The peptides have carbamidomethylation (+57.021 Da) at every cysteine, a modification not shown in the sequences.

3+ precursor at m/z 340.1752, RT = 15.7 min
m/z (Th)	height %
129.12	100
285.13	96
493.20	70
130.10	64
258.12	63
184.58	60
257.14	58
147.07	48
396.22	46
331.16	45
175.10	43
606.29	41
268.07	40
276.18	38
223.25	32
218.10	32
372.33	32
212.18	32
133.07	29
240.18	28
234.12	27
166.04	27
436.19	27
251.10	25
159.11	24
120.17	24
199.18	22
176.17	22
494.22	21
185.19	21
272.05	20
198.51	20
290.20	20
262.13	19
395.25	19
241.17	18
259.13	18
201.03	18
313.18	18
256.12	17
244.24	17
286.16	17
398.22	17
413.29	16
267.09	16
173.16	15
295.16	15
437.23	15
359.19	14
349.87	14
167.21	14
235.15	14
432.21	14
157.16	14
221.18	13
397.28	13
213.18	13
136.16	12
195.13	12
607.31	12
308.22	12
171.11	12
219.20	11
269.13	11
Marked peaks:
immonium F: 120.17
y1-H2O: 129.12
y1: 147.07
b2-H2O or y2-H2O: 258.12
y2 or b2: 276.18
y6++ or b6++: 372.33
b3-H2O: 395.25
b3-NH3: 396.22
b3-NH3 isotope: 397.28
b3: 413.29
y3: 436.19
y4: 493.20
y4 isotope: 494.22
y5: 606.29
y5 isotope: 607.31
Possible peptides:
  KFHIGCEK (confidence 0.99)
Modified residues: only the fixed ones | Molecular formula: C45H71N13O12S | Precursor mass error: -2.8 ppm | Share of listed intensity explained: 32% | Protein: Ubiquitin carboxyl-terminal hydrolase 9X (USP9X, Q93008) | Neutral mass: 1017.504 Da

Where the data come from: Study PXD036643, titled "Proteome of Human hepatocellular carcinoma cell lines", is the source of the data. Sample from Homo sapiens. Recorded for this sample: run type: fraction series; strain: HCCLM3; material: cultured cells; health: hepatocellular carcinoma; medium: DMEM with 10% fetal bovine serum; extract: whole-cell lysate tryptic peptides, high-pH reversed-phase fractionated; fraction: 3. The protease here was trypsin. Spectra were recorded on Q Exactive HF using HCD fragmentation. Fragment masses are of low resolution, good to about 0.5 m/z.